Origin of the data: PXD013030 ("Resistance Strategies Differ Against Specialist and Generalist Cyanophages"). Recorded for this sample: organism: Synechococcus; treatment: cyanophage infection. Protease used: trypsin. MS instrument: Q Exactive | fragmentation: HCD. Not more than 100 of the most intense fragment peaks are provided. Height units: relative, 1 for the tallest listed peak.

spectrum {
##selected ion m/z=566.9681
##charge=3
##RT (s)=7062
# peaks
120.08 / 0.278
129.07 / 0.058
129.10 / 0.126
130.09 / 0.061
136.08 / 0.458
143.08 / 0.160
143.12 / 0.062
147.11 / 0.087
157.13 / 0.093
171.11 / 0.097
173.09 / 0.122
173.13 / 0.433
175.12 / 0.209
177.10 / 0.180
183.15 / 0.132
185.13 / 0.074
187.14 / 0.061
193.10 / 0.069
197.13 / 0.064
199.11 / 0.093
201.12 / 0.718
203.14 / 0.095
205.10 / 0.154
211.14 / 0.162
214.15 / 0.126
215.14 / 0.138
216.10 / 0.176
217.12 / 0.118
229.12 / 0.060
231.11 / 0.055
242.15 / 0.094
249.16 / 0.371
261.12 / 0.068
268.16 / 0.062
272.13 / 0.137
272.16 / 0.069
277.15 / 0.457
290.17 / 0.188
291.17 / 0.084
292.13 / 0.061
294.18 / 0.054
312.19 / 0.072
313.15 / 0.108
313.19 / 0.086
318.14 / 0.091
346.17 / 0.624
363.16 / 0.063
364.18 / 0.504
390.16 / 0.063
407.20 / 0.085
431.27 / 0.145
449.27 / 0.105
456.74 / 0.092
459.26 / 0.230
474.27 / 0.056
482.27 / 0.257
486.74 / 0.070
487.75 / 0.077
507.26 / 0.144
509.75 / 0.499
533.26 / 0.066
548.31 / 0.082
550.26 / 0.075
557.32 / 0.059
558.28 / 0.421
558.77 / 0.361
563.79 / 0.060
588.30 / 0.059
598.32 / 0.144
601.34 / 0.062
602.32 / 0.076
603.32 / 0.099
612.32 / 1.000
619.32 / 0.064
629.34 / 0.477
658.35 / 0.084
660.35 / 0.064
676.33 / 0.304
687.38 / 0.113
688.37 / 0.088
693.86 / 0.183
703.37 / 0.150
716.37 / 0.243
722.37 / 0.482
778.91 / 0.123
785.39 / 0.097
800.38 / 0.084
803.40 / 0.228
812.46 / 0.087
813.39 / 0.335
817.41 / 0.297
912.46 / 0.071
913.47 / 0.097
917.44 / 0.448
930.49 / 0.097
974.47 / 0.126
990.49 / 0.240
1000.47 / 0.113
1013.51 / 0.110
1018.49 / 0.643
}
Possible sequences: {"AAIGYPLTVHGTGGQTR": 0.99}
Mods: none
Error: -1.4 ppm
Bonds covered: 11 of 16
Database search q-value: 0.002
Termini: one end was not made by the enzyme
Order taken from the database: T12-T16
Assignments:
136.08: Imm-Y
143.08: b2
175.12: y1
216.10: GTG internal
242.15: AIG internal
294.18: PLT-H2O internal
312.19: PLT internal
313.19: b4
318.14: GYP internal
407.20: y8++
507.26: y10++
563.79: y11++
603.32: y12-H2O++
612.32: y12++
619.32: y6
676.33: y7
693.86: y13++
722.37: y14++
778.91: y15++
813.39: y8
912.46: y9
1013.51: y10